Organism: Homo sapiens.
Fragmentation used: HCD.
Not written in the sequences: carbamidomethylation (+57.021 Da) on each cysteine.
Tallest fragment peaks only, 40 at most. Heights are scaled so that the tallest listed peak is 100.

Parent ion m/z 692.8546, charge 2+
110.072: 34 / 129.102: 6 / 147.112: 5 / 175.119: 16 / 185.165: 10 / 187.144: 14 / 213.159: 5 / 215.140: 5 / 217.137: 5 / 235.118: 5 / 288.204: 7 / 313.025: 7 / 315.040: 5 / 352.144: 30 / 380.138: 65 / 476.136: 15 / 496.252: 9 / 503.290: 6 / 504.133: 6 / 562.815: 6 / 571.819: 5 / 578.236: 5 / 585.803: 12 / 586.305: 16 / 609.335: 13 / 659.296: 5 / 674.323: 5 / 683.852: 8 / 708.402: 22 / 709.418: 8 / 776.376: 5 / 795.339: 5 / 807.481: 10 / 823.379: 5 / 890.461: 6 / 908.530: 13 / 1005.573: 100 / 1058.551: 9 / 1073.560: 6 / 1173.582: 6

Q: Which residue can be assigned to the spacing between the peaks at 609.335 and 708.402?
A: Between the peaks lies a gap of 99.067, matching valine (V), for which the residue mass is 99.068.

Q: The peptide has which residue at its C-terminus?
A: Residue: arginine (R).

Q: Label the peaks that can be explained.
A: 110.072 (imm(H)), 175.119 (y1), 185.165 (int(VI-CO)), 213.159 (int(VI)), 235.118 (int(HP)), 352.144 (a3), 380.138 (b3), 496.252 (y4), 503.290 (y9++), 562.815 (y10-H2O++), 571.819 (y10++), 578.236 (b5), 609.335 (y5), 659.296 (b6-H2O), 683.852 (precursor-H2O++), 708.402 (y6), 776.376 (b7), 1005.573 (y9)

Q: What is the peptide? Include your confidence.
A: (pyro)-QMHPTVVISAYR
Probability: 99%

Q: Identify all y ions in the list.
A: y1, y4, y5, y6, y9 and y10.

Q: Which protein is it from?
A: T-complex protein 1 subunit gamma (CCT3, P49368), residues 116 to 127.

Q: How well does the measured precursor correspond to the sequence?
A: The theoretical m/z is 692.8557, which gives an error of -1.6 ppm.

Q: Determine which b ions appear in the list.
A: b3, b5 and b7.